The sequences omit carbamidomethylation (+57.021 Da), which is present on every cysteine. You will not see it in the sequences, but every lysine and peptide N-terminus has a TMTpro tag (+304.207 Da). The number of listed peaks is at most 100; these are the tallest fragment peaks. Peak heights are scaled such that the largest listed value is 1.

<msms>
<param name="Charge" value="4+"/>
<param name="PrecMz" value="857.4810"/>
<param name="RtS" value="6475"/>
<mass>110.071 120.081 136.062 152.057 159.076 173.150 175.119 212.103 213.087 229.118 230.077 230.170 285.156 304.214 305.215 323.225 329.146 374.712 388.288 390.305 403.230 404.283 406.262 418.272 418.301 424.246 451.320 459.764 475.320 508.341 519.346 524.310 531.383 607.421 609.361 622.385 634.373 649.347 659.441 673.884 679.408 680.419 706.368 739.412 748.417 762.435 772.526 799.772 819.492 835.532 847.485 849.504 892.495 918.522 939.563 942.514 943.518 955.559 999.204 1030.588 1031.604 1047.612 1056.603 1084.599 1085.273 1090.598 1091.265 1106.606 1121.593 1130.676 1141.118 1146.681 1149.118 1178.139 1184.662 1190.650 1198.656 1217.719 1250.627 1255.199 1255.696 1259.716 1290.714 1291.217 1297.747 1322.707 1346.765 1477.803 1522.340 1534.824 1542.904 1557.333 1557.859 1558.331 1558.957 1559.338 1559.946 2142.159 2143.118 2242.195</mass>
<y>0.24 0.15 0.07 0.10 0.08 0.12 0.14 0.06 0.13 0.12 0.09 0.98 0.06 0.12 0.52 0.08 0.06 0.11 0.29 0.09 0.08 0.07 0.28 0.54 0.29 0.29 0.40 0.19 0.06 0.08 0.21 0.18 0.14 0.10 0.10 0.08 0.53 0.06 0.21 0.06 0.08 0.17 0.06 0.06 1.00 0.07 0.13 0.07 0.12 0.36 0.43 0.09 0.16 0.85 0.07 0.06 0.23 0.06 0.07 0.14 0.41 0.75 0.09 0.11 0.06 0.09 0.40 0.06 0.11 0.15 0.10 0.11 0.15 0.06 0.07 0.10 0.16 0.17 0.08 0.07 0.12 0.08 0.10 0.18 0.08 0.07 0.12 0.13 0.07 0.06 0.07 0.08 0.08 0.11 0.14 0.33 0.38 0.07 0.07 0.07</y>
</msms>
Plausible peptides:
1. TLDNVAIVEEEKMEAVPDVERK (0.99)
PTMs: only the fixed ones
Elemental formula: C131[13C]21H255N31[15N]6O48S
Monoisotopic mass: 3425.8898 Da
Mass error: +1.5 ppm
Bond coverage: 18 of 21
Source protein: (E3-independent) E2 ubiquitin-conjugating enzyme (UBE2O, Q9C0C9)
Observed mass: 3425.895 Da
Residues the ladder does not order: P17-D18, V19-E20
Peak annotations: 213.087 -> int(PD); 229.118 -> int(LD); 230.077 -> int(DN); 285.156 -> int(NVA); 304.214 -> y2²⁺; 305.215 -> whole tag; 329.146 -> int(DNV); 406.262 -> b1; 418.272 -> y4²⁺; 451.320 -> y1; 519.346 -> b2; 524.310 -> y6²⁺; 607.421 -> y2; 609.361 -> y8²⁺; 634.373 -> b3; 673.884 -> y9²⁺; 748.417 -> b4; 819.492 -> a5; 835.532 -> y4; 847.485 -> b5; 918.522 -> b6; 955.559 -> y11²⁺; 1030.588 -> y6-NH3; 1031.604 -> b7; 1047.612 -> y6; 1084.599 -> y13²⁺; 1130.676 -> b8; 1141.118 -> b15²⁺; 1146.681 -> y7; 1149.118 -> y14²⁺; 1190.650 -> b16²⁺; 1198.656 -> y15²⁺; 1217.719 -> y8; 1255.199 -> y16²⁺; 1255.696 -> y16²⁺ isotope; 1259.716 -> b9; 1290.714 -> y17²⁺; 1291.217 -> y17²⁺ isotope; 1346.765 -> y9; 1477.803 -> y10

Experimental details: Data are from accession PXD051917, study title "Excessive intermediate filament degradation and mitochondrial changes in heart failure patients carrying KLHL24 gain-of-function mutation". The sample material stems from Homo sapiens. The peptides come from proteins digested with trypsin. Fragmentation by HCD; spectra measured on Orbitrap Exploris 480.